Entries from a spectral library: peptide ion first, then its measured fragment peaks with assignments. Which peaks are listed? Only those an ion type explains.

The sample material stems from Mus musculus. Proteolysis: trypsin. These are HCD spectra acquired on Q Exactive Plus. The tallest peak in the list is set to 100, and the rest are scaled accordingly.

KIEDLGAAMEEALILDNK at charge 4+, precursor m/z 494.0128
- 929.473 -> I=18 = b9
- 915.528 -> I=12 = y8
- 798.439 -> I=40 = b8
- 780.430 -> I=9 = b8-H2O
- 727.393 -> I=45 = b7
- 715.429 -> I=14 = y6
- 656.362 -> I=35 = b6
- 628.360 -> I=17 = a6
- 602.349 -> I=80 = y5
- 489.267 -> I=100 = y4
- 486.256 -> I=39 = b4
- 390.132 -> I=18 = int MEE
- 376.182 -> I=44 = y3
- 330.128 -> I=12 = int EEA
- 261.155 -> I=64 = y2
- 261.091 -> I=16 = int ME
- 259.093 -> I=18 = int EE
- 244.128 -> I=10 = y2-NH3
- 229.119 -> I=9 = int DL
- 227.175 -> I=8 = int LI
- 201.123 -> I=13 = int DL-CO
- 199.180 -> I=12 = int LI-CO
- 185.127 -> I=16 = int AL
- 157.133 -> I=8 = int AL-CO
- 147.112 -> I=14 = y1
Chance of being right: 0.99

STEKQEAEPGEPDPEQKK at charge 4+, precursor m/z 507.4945
- 1124.556 -> I=3 = y10
- 1027.509 -> I=13 = y9
- 903.411 -> I=7 = b8
- 885.402 -> I=4 = b8-H2O
- 841.442 -> I=58 = y7
- 823.436 -> I=3 = y7-H2O
- 774.363 -> I=19 = b7
- 756.348 -> I=5 = b7-H2O
- 744.394 -> I=7 = y6
- 703.325 -> I=21 = b6
- 695.335 -> I=6 = int PDPEQK
- 686.306 -> I=3 = b6-NH3
- 685.319 -> I=4 = b6-H2O
- 629.362 -> I=100 = y5
- 618.300 -> I=3 = y11-H2O^2
- 612.340 -> I=3 = y5-NH3
- 611.351 -> I=4 = y5-H2O
- 574.283 -> I=11 = b5
- 567.244 -> I=5 = int PDPEQ
- 562.783 -> I=28 = y10^2
- 556.271 -> I=8 = b5-H2O
- 553.776 -> I=3 = y10-H2O^2
- 532.310 -> I=7 = y4
- 515.248 -> I=4 = int EKQE
- 496.204 -> I=33 = int PGEPD
- 483.257 -> I=12 = int PEQK
- 476.741 -> I=4 = y8-H2O^2
- 458.187 -> I=3 = int QEAE
- 457.240 -> I=7 = int KQEA
- 446.225 -> I=5 = b4
- 439.183 -> I=3 = int EPDP
- 421.225 -> I=20 = y7^2
- 412.219 -> I=3 = y7-H2O^2
- 403.267 -> I=11 = y3
- 386.202 -> I=4 = int EKQ
- 385.255 -> I=5 = y3-H2O
- 381.177 -> I=4 = int PGEP
- 368.192 -> I=4 = int EKQ-H2O
- 355.161 -> I=12 = int PEQ
- 343.161 -> I=3 = b6-H2O^2
- 329.148 -> I=3 = int QEA
- 315.185 -> I=35 = y5^2
- 306.180 -> I=3 = y5-H2O^2
- 300.118 -> I=6 = b3-H2O
- 284.124 -> I=70 = int EPG
- 279.135 -> I=5 = b5-NH3^2
- 275.208 -> I=6 = y2
- 258.145 -> I=6 = y4-NH3^2
- 258.109 -> I=5 = int QE
- 257.161 -> I=6 = int KQ
- 227.103 -> I=10 = int EP
- 213.087 -> I=25 = int PD
- 209.092 -> I=9 = int EP-H2O
- 201.087 -> I=9 = int EA
- 199.108 -> I=4 = int EP-CO
- 189.087 -> I=17 = b2
- 187.071 -> I=16 = int GE
- 185.092 -> I=8 = int PD-CO
- 173.093 -> I=4 = int EA-CO
- 171.077 -> I=7 = b2-H2O
- 161.092 -> I=18 = a2
- 159.077 -> I=5 = int GE-CO
- 155.082 -> I=36 = int PG
- 147.113 -> I=11 = y1
Chance of being right: 0.99

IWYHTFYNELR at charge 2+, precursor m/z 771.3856
- 1255.572 -> I=2 = b9 13C
- 1254.565 -> I=2 = b9
- 1079.526 -> I=100 = y8
- 1061.513 -> I=10 = y8-H2O
- 942.466 -> I=76 = y7
- 925.444 -> I=5 = y7-NH3
- 924.453 -> I=7 = y7-H2O
- 848.415 -> I=1 = b6
- 841.417 -> I=27 = y6
- 824.399 -> I=1 = y6-NH3
- 762.375 -> I=4 = precursor-H2O^2
- 694.351 -> I=10 = y5
- 683.335 -> I=1 = b5-H2O
- 600.301 -> I=9 = b4
- 540.265 -> I=5 = y8^2
- 531.269 -> I=8 = y8-H2O^2
- 417.244 -> I=5 = y3
- 288.203 -> I=29 = y2
- 272.171 -> I=4 = a2
- 271.175 -> I=2 = y2-NH3
- 239.114 -> I=6 = int HT
- 175.119 -> I=19 = y1
- 159.092 -> I=3 = Imm-W
- 158.093 -> I=4 = y1-NH3
- 136.076 -> I=8 = Imm-Y
- 120.081 -> I=3 = Imm-F
- 110.071 -> I=87 = Imm-H
Chance of being right: 0.90